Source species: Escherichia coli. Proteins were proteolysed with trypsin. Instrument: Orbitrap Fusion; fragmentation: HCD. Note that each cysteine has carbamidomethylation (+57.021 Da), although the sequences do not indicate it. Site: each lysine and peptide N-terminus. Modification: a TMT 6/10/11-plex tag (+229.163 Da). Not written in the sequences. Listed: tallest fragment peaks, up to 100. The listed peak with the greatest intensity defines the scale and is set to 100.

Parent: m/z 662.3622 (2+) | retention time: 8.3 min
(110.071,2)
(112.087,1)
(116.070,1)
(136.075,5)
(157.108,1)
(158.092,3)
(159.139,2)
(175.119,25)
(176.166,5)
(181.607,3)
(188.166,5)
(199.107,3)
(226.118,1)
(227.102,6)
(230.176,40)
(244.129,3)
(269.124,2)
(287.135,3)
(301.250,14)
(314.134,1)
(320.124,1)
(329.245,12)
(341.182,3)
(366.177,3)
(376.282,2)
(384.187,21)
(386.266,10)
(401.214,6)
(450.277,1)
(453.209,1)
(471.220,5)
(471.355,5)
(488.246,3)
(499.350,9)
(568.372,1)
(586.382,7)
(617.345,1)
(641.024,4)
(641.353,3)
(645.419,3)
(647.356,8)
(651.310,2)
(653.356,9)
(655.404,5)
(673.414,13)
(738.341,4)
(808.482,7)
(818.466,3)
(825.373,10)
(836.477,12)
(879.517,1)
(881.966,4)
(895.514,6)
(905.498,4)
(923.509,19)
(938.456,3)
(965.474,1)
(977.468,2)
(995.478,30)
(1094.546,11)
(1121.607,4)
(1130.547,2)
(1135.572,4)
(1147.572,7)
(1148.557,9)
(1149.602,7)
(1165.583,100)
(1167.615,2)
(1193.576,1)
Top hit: VGISSYSPER
Conf.: very strong
Share of listed intensity explained: 52%
Cleavages seen: 8 of 9
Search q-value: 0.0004
Source protein: L-glyceraldehyde 3-phosphate reductase (gpr, Q8X529)
Protein's organism: Escherichia coli
Stretches of unproven order: P8-E9
Identified fragments:
* 175.119 = y1
* 401.214 = y3
* 488.246 = y4
* 651.310 = y5
* 738.341 = y6
* 825.373 = y7
* 938.456 = y8
* 995.478 = y9
* 329.245 = b1
* 386.266 = b2
* 499.350 = b3
* 586.382 = b4
* 673.414 = b5
* 836.477 = b6
* 923.509 = b7
* 1149.602 = b9
* 157.108 = y1-H2O
* 158.092 = y1-NH3
* 287.135 = y2-NH3
* 384.187 = y3-NH3
* 471.220 = y4-NH3
* 977.468 = y9-H2O
* 568.372 = b4-H2O
* 655.404 = b5-H2O
* 818.466 = b6-H2O
* 905.498 = b7-H2O
* 471.355 = a3
* 808.482 = a6
* 895.514 = a7
* 1121.607 = a9
* 653.356 = prec-H2O^2
* 199.107 = internal PE-CO
* 227.102 = internal PE
* 314.134 = internal SPE
* 112.087 = imm. R-NH3
* 136.075 = imm. Y